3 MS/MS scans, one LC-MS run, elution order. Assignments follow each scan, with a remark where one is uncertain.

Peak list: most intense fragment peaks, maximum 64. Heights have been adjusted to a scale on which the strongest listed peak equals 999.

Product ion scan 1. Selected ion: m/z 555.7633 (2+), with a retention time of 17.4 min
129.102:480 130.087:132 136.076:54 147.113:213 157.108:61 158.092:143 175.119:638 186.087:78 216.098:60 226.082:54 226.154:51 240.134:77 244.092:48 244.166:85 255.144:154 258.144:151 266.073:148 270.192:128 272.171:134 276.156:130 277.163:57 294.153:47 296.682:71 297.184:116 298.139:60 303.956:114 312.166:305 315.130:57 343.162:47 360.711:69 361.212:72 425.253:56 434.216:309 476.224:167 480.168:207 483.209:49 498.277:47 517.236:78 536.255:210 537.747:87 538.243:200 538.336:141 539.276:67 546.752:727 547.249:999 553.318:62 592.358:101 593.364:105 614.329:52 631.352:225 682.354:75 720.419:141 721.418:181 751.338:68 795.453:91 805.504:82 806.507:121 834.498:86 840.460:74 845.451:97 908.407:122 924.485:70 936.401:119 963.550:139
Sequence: none found
Observed mass: 1109.512 Da

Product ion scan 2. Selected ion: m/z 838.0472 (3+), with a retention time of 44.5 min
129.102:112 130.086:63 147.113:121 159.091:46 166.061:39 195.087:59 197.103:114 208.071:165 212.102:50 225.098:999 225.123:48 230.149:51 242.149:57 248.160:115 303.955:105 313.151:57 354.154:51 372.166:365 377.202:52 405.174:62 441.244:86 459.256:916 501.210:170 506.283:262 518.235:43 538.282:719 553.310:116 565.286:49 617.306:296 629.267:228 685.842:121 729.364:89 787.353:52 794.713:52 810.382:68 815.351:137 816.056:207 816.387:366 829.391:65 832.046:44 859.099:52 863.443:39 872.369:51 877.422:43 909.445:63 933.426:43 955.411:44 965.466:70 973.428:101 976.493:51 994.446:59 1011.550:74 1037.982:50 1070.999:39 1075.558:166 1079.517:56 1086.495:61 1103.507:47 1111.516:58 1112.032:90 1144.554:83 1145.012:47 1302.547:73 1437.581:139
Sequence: SHFEQWGTLTDC[+47.9847]VVMRDPNTK
Confidence: 75%
Observed mass: 2511.120 Da
Fragment annotation: 129.102 = y1-H2O; 130.086 = y1-NH3; 147.113 = y1; 159.091 = Imm-W; 197.103 = a2; 212.102 = int(PN); 225.098 = b2; 230.149 = y2-H2O; 248.160 = y2; 313.151 = int(PNT); 354.154 = b3-H2O; 372.166 = b3; 405.174 = int(FEQ); 441.244 = y4-H2O; 459.256 = y4; 501.210 = b4; 629.267 = b5; 787.353 = a6; 815.351 = b6; 832.046 = prec-H2O^3+; 872.369 = b7; 933.426 = y16-H2O^2+; 955.411 = b8-H2O; 1086.495 = b9

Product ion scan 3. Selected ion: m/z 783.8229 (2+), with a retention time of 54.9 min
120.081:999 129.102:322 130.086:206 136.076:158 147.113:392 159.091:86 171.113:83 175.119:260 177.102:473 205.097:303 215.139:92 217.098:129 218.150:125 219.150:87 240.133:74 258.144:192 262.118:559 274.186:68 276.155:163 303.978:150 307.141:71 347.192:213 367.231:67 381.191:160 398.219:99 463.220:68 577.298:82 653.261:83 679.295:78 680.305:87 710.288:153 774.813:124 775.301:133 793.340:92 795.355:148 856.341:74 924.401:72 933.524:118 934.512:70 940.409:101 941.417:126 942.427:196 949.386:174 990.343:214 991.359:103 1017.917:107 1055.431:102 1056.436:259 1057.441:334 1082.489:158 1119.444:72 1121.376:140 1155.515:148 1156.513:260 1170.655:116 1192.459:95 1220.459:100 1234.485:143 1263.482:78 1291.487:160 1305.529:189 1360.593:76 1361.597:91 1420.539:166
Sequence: FNADEFEDMVAEK with a sodium ion in place of a proton (+21.982 Da) (unlocalised)
Confidence: 90%
Species: Homo sapiens
Observed mass: 1565.631 Da
Fragment annotation: 120.081 = Imm-F; 129.102 = y1-H2O; 130.086 = y1-NH3; 147.113 = y1; 171.113 = int(VA); 258.144 = y2-H2O; 262.118 = b2; 276.155 = y2; 347.192 = y3; 577.298 = y5; 653.261 = y11^2+; 710.288 = y12^2+; 774.813 = prec-H2O^2+; 775.301 = prec-NH3^2+; 990.343 = b8; 1119.444 = y9; 1121.376 = b9; 1192.459 = a10; 1220.459 = b10; 1234.485 = y10; 1291.487 = b11; 1305.529 = y11; 1420.539 = b12

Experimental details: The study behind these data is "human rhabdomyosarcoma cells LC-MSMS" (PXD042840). The sample was prepared from Homo sapiens. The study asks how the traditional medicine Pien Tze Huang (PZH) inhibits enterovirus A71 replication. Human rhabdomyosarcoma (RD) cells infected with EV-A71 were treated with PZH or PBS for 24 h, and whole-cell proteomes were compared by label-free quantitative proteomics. Experimental condition: strain: RD cell line; EV-A71 strain H; material: cells; medium: DMEM with 2% FBS; treatment: EV-A71 infection + Pien Tze Huang; dose: 20 µg/mL Pien Tze Huang; MOI 0.01; time: 24 h. The digestion used trypsin. Data were collected with HCD fragmentation on Q Exactive HF.